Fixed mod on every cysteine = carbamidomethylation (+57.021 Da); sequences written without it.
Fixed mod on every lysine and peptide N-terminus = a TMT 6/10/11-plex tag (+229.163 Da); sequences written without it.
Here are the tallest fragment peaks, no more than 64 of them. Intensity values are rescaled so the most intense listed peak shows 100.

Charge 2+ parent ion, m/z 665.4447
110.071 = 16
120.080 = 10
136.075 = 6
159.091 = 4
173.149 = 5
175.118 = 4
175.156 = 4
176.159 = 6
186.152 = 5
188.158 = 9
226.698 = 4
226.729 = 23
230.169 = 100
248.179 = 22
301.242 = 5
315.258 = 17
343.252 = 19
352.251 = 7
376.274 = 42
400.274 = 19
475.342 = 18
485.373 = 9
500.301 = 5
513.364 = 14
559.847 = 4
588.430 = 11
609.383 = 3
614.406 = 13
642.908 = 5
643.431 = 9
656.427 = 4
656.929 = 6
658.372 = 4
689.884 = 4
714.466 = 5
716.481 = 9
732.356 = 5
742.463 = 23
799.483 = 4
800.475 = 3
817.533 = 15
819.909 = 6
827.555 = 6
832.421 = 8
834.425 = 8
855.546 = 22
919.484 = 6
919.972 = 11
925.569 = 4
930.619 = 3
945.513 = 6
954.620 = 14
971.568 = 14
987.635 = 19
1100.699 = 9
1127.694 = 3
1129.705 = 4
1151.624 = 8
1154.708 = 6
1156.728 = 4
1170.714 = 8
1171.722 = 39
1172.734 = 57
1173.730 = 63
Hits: {"LGLTQLVK": "99%"}
Molecular formula: C56[13C]8H114N12[15N]2O15
Monoisotopic mass: 1328.8797 Da
Matched intensity: 44%
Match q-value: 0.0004
Measured neutral mass: 1328.875 Da
Order not fixed by the main ion series: none
Identified fragments: y_1+ +K (376.274) | y_2+ +V (475.342) | y_3+ +L (588.430) | y_4+ +Q (716.481) | y_5+ +T (817.533) | y_6+ +L (930.619) | y_7+ +G (987.635) | b_1+ +L (343.252) | b_2+ +G (400.274) | b_4+ +LT (614.406) | b_5+ +Q (742.463) | b_6+ +L (855.546) | b_7+ +V (954.620) | a_1+ (315.258) | a_5+ (714.466) | a_6+ (827.555) | precursor-NH3++ (656.929) | intact tag (230.169)

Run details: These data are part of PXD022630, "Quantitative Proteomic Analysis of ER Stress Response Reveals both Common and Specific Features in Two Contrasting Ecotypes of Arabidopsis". Source organism: Arabidopsis thaliana. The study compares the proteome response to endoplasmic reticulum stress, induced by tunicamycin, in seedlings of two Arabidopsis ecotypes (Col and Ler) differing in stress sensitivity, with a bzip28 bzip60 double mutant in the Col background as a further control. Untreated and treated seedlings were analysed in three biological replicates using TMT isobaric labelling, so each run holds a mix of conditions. Recorded for this sample: material: whole seedlings. Protein cleavage by trypsin. The fragmentation method was HCD, and the measurements were made on Q Exactive.